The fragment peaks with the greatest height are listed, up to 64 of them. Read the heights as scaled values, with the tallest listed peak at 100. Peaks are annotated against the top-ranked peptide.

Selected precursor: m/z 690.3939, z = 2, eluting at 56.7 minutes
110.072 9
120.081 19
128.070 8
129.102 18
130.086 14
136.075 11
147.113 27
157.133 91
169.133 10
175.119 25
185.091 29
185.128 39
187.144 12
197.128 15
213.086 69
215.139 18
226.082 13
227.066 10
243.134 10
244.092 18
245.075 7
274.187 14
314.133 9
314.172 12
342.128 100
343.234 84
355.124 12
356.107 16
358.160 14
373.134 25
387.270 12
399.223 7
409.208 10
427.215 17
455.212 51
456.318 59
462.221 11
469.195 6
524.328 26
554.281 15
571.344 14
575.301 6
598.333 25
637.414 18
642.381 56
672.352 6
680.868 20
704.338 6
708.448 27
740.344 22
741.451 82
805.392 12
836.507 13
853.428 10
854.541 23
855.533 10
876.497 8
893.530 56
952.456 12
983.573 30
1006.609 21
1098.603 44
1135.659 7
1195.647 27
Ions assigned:
m/z 147.113: y1 +K
m/z 343.234: y3 +PV
m/z 456.318: y4 +L
m/z 571.344: y5 +D
m/z 642.381: y6 +A
m/z 741.451: y7 +V
m/z 854.541: y8 +I
m/z 983.573: y9 +E
m/z 1098.603: y10 +D
m/z 1195.647: y11 +P
m/z 598.333: y11++
m/z 185.128: b2 +AL
m/z 129.102: y1-H2O
m/z 130.086: y1-NH3
m/z 157.133: a2
m/z 169.133: PV-CO internal
m/z 185.091: PD-CO internal
m/z 197.128: PV internal
m/z 213.086: PD internal
m/z 215.139: EI-CO internal
m/z 227.066: DE-H2O internal
m/z 243.134: EI internal
m/z 245.075: DE internal
m/z 342.128: PDE internal
m/z 358.160: DEI internal
m/z 399.223: IVAD internal
m/z 455.212: LPDE internal
m/z 554.281: PDEIV internal
Sequence: ALPDEIVADLPVK
How sure: very high, 99%
Could also be: none
Error: +1.8 ppm
Share of listed intensity explained: 65%
Bonds covered: 10 of 12
Precursor neutral mass: 1378.773 Da
Stretches of unproven order: A1-L2, P11-V12

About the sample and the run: Peptides were produced with trypsin as the protease. Data were collected with HCD fragmentation on Q Exactive.